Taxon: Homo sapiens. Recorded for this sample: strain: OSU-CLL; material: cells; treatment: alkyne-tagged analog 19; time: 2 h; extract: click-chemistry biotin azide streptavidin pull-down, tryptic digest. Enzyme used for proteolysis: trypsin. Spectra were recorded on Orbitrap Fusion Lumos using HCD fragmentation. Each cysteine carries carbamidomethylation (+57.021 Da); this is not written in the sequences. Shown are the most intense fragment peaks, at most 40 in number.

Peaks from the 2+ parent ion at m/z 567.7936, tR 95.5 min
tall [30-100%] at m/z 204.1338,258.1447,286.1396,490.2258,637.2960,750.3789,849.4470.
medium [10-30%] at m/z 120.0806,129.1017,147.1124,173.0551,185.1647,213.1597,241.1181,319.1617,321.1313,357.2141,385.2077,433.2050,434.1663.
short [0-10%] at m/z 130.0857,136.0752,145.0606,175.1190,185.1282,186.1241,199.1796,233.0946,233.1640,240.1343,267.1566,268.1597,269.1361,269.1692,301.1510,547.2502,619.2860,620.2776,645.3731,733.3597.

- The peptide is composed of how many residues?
  The peptide is 11 residues long.

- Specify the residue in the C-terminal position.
  That is lysine (K).

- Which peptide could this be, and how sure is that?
  N[+0.9840]GLVLFGNDGK, probability 98%

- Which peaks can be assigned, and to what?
  - 120.0806: immonium F
- 129.1017: y1-H2O
- 130.0857: y1-NH3
- 145.0606: a2
- 147.1124: y1
- 173.0551: b2
- 185.1647: internal-LV-CO
- 186.1241: y2-H2O
- 204.1338: y2
- 213.1597: internal-LV
- 258.1447: a3
- 286.1396: b3
- 301.1510: y3-H2O
- 319.1617: y3
- 357.2141: a4
- 385.2077: b4
- 433.2050: y4
- 434.1663: internal-FGND
- 490.2258: y5
- 619.2860: y6-H2O
- 637.2960: y6
- 733.3597: y7-NH3
- 750.3789: y7
- 849.4470: y8

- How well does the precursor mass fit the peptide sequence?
  Theoretical m/z = 567.7931, thus error = +0.8 ppm.

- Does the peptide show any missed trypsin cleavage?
  None present.

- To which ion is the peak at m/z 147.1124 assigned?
  m/z 147.1124 represents y1, namely the last residue (K), charge 1+.